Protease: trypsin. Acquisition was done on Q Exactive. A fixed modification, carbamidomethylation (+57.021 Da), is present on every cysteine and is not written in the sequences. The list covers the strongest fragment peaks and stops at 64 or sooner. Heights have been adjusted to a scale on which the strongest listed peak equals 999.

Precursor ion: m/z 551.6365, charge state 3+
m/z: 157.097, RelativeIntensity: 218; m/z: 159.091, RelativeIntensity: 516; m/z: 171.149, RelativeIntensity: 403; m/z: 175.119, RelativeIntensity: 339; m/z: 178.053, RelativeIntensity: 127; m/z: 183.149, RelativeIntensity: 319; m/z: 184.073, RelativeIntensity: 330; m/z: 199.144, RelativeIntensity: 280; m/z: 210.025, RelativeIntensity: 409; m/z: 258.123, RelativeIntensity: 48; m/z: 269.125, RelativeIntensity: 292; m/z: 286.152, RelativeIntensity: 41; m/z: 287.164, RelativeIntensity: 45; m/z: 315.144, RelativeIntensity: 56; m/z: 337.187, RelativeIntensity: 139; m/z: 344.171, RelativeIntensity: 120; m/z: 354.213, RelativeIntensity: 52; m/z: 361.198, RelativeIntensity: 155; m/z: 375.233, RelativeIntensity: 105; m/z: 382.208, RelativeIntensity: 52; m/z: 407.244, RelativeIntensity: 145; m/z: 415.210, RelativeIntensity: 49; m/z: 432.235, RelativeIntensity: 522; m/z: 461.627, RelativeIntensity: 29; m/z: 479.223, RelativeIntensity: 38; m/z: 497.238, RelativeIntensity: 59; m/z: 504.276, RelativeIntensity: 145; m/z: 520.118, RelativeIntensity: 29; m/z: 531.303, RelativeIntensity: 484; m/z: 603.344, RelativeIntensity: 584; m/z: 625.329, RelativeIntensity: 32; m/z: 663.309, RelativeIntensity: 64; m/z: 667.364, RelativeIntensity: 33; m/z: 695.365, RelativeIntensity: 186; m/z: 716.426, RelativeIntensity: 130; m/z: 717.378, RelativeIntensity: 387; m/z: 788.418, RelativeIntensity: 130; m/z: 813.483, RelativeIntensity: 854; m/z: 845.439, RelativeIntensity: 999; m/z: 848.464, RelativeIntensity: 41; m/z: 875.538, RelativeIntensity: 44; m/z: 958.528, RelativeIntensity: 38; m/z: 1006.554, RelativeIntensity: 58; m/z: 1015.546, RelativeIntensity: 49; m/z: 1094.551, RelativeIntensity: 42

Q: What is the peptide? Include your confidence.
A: VVLDPNGIGAWVAWR (99%)

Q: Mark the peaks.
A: 159.091 is immonium W | 171.149 is a2 | 175.119 is y1 | 199.144 is b2 | 258.123 is int. AW | 269.125 is int. PNG | 315.144 is int. GAW | 344.171 is y2-NH3 | 361.198 is y2 | 382.208 is int. PNGI | 415.210 is y3-NH3 | 432.235 is y3 | 531.303 is y4 | 695.365 is b7 | 717.378 is y5 | 788.418 is y6 | 845.439 is y7 | 958.528 is y8 | 1015.546 is y9

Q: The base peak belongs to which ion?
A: m/z 845.439: y7, the last 7 residues (GAWVAWR), charge 1+.

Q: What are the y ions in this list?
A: y1, y2, y3, y4, y5, y6, y7, y8 and y9.